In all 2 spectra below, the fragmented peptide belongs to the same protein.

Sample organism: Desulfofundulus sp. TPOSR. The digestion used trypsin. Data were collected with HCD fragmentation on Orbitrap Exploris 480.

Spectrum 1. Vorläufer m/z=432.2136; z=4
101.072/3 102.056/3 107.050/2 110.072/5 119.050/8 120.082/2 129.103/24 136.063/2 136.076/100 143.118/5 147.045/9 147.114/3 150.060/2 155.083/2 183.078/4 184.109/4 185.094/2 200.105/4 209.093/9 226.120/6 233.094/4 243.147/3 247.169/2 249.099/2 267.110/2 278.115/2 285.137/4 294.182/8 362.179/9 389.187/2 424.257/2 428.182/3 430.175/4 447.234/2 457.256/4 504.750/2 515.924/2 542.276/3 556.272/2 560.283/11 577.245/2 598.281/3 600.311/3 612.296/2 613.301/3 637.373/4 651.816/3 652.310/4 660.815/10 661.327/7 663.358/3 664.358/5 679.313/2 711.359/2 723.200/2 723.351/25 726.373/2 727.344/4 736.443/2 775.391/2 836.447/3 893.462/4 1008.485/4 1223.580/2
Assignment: YNKPSQDGLYEHFK [99%]
Ion assignments:
mz,ion
101.072,imm Q
102.056,imm E
110.072,imm H
120.082,imm F
129.103,y1-H2O+
136.076,imm Y
147.114,y1+
185.094,internal-PS
243.147,internal-NK
249.099,internal-EH-H2O
267.110,internal-EH
278.115,b2+
285.137,internal-HF
294.182,y2+
362.179,y5++
389.187,b3-NH3+
428.182,internal-PSQD
430.175,internal-YEH
447.234,y7++
504.750,y8++
542.276,y4-H2O+
560.283,y4+
577.245,internal-YEHF
612.296,y10++
651.816,y11-H2O++
652.310,y11-NH3++
660.815,y11++
723.351,y5+
836.447,y6+
893.462,y7+
1008.485,y8+
1223.580,y10+

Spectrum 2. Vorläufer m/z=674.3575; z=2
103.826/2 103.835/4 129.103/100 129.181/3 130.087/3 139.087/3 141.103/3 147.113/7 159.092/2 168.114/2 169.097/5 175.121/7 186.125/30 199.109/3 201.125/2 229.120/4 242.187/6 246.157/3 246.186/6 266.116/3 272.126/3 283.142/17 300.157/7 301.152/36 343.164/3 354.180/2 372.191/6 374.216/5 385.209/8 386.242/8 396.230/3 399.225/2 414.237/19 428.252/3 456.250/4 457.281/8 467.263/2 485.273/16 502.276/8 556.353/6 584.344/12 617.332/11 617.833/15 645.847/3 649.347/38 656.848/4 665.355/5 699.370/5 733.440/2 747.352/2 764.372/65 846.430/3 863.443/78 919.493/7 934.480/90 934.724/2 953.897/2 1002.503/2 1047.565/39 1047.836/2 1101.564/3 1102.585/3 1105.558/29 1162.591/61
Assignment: GKDLAVDFQQAR [99%]
Ion assignments:
mz,ion
168.114,b2-H2O+
169.097,b2-NH3+
175.121,y1+
186.125,b2+
201.125,internal-DL-CO
229.120,internal-DL
246.157,y2+
283.142,b3-H2O+
300.157,internal-DLA
301.152,b3+
374.216,y3+
386.242,a4+
396.230,b4-H2O+
399.225,internal-DLAV
414.237,b4+
428.252,internal-KDLA
457.281,a5+
467.263,b5-H2O+
485.273,b5+
502.276,y4+
584.344,b6+
645.847,y11++
649.347,y5+
665.355,precursor-H2O++
699.370,b7+
747.352,y6-NH3+
764.372,y6+
863.443,y7+
934.480,y8+
1047.565,y9+
1162.591,y10+

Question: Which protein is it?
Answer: 4-hydroxy-tetrahydrodipicolinate synthase (dapA, A0A1M6B6J5, Desulfofundulus thermosubterraneus).

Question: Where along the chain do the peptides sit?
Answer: GKDLAVDFQQAR (17-28), YNKPSQDGLYEHFK (110-123).

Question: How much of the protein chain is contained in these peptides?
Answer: Coverage 9% (26/294 residues).